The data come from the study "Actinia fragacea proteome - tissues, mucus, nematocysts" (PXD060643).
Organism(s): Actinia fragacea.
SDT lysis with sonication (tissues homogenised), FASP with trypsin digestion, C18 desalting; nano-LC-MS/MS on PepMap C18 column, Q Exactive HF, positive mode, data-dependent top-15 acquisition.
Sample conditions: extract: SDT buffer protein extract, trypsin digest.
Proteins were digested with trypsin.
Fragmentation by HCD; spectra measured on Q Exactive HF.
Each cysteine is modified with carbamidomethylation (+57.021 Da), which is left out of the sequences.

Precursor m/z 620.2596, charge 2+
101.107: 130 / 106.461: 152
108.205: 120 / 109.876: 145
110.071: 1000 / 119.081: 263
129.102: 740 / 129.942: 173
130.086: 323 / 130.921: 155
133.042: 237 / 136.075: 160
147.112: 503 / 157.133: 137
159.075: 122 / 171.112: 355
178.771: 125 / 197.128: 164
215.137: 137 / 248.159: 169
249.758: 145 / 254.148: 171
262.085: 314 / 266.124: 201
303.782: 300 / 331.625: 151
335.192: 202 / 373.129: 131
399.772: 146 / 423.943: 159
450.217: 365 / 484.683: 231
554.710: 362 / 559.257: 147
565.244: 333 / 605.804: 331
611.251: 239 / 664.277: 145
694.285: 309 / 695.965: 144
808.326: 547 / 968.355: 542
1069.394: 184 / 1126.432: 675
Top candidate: LGTCNEDDSTK, 99%
PTMs: only the fixed ones
Molecular formula: C47H78N14O23S
Matched intensity: 58%
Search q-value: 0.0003
Protein match: Probable RNA polymerase II nuclear localization protein SLC7A6OS (LOC116287571, A0A6P8HBR3)
Residues: 77-87
Observed mass: 1238.505 Da
Termini: one end was not made by the enzyme
Peaks accounted for: imm(K) = 101.11 | y1-H2O = 129.10 | y1-NH3 = 130.09 | imm(C(cam)) = 133.04 | y1 = 147.11 | internal GT = 159.08 | b2 = 171.11 | y2 = 248.16 | b3-H2O = 254.15 | internal TC = 262.09 | y3 = 335.19 | y4 = 450.22 | y8(2+) = 484.68 | y10-H2O(2+) = 554.71 | y5 = 565.24 | p-H2O(2+) = 611.25 | y6 = 694.29 | y7 = 808.33 | y8 = 968.36 | y10 = 1126.43